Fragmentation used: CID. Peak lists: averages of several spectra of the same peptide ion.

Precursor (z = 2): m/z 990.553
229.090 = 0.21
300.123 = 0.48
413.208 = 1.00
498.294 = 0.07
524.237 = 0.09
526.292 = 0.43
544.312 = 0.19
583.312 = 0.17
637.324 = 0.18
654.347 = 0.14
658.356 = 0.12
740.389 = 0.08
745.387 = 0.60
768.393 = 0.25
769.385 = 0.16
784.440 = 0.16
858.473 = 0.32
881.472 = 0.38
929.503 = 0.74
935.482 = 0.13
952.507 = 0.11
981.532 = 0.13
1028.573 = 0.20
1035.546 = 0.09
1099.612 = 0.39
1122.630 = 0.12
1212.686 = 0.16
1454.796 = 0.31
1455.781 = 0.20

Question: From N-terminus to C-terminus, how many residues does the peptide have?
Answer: Number of residues: 19.

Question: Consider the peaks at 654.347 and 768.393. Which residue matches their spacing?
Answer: The spacing comes out at 114.046. That corresponds to asparagine (N), residue mass 114.043.

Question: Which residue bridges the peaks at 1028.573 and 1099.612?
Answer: The spacing of 71.039 matches alanine (A), whose residue mass is 71.037.

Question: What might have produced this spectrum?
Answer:
#1 NNALIGANIAVALSNLQQR, firm

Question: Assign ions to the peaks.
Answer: b2 at 229.09; b3 at 300.12; b4 at 413.21; a5 at 498.29; b5 at 526.29; y4 at 544.31; b6 at 583.31; b7-NH3 at 637.32; b7 at 654.35; y5 at 658.36; a8 at 740.39; y6 at 745.39; b8 at 768.39; b8 iso1 at 769.39; y15++ at 784.44; y7 at 858.47; b9 at 881.47; y8 at 929.50; b10-NH3 at 935.48; b10 at 952.51; parent-H2O++ at 981.53; y9 at 1028.57; y10 at 1099.61; y11 at 1212.69; y14 at 1454.80; y14 iso1 at 1455.78

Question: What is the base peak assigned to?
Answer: Ion b4 is the peak at m/z 413.208: the first 4 residues (NNAL), charge 1+.